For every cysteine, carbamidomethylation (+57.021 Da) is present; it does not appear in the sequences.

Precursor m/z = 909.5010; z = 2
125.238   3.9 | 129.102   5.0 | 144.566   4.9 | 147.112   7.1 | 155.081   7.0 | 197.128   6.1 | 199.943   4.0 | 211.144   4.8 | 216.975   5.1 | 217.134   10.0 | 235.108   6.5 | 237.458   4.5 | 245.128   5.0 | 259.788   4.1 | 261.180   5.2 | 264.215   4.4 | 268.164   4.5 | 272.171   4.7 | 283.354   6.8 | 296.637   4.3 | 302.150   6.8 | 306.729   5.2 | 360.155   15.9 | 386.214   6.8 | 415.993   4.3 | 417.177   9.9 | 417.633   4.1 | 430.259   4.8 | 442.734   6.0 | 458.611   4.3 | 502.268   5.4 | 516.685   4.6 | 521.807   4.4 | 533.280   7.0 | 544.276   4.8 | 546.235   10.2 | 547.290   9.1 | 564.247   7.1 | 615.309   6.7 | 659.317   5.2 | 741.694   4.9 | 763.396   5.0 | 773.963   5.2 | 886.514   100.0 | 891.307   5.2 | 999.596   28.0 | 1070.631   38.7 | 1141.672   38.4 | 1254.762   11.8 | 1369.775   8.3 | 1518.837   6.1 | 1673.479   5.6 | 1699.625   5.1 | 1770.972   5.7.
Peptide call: FGPFDLAAIPIGAYLPR [near certain, 99%]
Formula: C89H132N20O21 | Theoretical neutral mass: 1816.9876 Da | Intensity explained: 67% | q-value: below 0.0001 | Organism: Dicentrarchus labrax | Order not fixed by the main ion series: F1-P3, P10-L15, P16-R17
Ion assignments:
125.238   3.9 ? | 129.102   5.0 ? | 144.566   4.9 ? | 147.112   7.1 ? | 155.081   7.0 internal GP | 197.128   6.1 ? | 199.943   4.0 ? | 211.144   4.8 internal IP | 216.975   5.1 ? | 217.134   10.0 internal PF-CO | 235.108   6.5 internal AY | 237.458   4.5 ? | 245.128   5.0 internal PF | 259.788   4.1 ? | 261.180   5.2 ? | 264.215   4.4 ? | 268.164   4.5 internal PIG | 272.171   4.7 y2 | 283.354   6.8 ? | 296.637   4.3 ? | 302.150   6.8 b3 | 306.729   5.2 ? | 360.155   15.9 internal PFD | 386.214   6.8 ? | 415.993   4.3 ? | 417.177   9.9 internal GPFD | 417.633   4.1 ? | 430.259   4.8 ? | 442.734   6.0 ? | 458.611   4.3 ? | 502.268   5.4 internal PIGAY | 516.685   4.6 ? | 521.807   4.4 ? | 533.280   7.0 ? | 544.276   4.8 internal PFDLA | 546.235   10.2 b5-H2O | 547.290   9.1 ? | 564.247   7.1 b5 | 615.309   6.7 internal PFDLAA | 659.317   5.2 b6-H2O | 741.694   4.9 ? | 763.396   5.0 ? | 773.963   5.2 ? | 886.514   100.0 y8 | 891.307   5.2 ? | 999.596   28.0 y9 | 1070.631   38.7 y10 | 1141.672   38.4 y11 | 1254.762   11.8 y12 | 1369.775   8.3 y13 | 1518.837   6.1 ? | 1673.479   5.6 ? | 1699.625   5.1 ? | 1770.972   5.7 ?.

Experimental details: The origin of the sample is Dicentrarchus labrax. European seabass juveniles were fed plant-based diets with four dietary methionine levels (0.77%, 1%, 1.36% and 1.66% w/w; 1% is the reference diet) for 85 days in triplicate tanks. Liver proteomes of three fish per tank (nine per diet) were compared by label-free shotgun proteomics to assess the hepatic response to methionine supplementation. Experimental condition: material: liver; time: 85 days of feeding. Digestion enzyme: trypsin. MS instrument: Q Exactive.